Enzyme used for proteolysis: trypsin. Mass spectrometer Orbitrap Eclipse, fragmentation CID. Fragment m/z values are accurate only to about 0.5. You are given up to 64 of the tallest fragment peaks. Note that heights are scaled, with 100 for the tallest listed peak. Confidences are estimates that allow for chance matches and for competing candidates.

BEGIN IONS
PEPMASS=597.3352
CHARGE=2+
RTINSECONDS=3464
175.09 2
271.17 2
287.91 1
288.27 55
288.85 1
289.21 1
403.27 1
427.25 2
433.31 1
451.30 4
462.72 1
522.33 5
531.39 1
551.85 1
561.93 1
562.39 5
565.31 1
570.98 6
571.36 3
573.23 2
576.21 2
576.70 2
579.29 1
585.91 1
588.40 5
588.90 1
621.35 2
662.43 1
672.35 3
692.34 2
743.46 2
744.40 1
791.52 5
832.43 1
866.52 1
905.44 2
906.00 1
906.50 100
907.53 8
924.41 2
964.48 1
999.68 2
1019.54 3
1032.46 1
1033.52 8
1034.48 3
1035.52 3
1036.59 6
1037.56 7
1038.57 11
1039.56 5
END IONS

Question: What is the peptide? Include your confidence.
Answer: [TMTpro]-GAC[Carbamidomethyl]VVDLR - 98%

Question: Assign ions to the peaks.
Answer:
288.27: y2
403.27: y3
692.34: b4
791.52: b5
906.50: b6
1019.54: b7
271.17: y2-NH3
588.40: parent-H2O^2
907.53: b6 iso1

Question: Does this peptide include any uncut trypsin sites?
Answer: None were missed.